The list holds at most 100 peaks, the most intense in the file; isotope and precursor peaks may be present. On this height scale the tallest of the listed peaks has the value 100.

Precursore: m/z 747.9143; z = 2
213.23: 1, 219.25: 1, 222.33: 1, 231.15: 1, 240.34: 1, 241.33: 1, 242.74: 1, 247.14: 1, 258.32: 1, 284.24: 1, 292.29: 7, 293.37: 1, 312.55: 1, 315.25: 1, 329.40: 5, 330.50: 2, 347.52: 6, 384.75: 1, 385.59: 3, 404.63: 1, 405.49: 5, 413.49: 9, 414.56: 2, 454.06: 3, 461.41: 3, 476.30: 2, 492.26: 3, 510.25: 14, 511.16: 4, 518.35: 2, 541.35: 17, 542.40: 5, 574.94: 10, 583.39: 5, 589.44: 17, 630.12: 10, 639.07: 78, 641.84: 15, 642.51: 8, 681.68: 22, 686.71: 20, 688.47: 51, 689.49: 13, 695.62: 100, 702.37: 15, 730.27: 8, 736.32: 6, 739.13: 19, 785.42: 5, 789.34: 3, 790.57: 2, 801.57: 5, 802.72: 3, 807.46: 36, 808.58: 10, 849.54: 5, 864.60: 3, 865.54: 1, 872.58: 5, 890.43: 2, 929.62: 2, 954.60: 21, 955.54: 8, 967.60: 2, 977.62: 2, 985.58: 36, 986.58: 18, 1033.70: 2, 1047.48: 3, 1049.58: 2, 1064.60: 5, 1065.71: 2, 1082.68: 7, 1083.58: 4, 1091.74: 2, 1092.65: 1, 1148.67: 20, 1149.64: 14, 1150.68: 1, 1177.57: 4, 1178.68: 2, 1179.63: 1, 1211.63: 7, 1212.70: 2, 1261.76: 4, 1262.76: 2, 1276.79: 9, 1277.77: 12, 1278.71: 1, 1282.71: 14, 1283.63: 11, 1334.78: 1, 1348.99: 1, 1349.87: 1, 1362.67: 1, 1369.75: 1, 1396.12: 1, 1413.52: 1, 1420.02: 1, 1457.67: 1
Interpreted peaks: 695.62: b12(2+), 639.07: b11(2+), 688.47: b6, 985.58: b9, 807.46: y7, 954.60: y8, 1148.67: b10, 739.13: precursor-H2O(2+), 986.58: b9 iso1, 541.35: b5, 641.84: y11(2+), 510.25: y4, 1149.64: b10 iso1, 1282.71: y11, 689.49: b6 iso1, 1283.63: y11 iso1, 574.94: b10(2+), 808.58: y7 iso1, 1276.79: b11, 955.54: y8 iso1, 1082.68: y9, 1211.63: y10, 1064.60: y9-H2O, 785.42: b7, 542.40: b5 iso1, 872.58: b8, 511.16: y4 iso1, 1083.58: y9 iso1, 492.26: y4-H2O, 1212.70: y10 iso1, 967.60: b9-H2O, 1065.71: y9-H2O iso1
Sequence: VLAEKFPSLYQLS (confidence 99%)
Precursor mass error: +0.7 ppm | Backbone bonds with an ion: 11 of 12 | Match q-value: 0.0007 | Taxon: Synechocystis sp. | Measured neutral mass: 1493.814 Da | Termini: one end was not made by the enzyme | Order not shown by the fragments: V1-L2

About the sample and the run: Species of origin: Synechocystis sp. PCC 6803. Proteolysis: trypsin. Mass spectrometer: LTQ Orbitrap Velos. The fragment scans are low resolution (about ±0.5 m/z).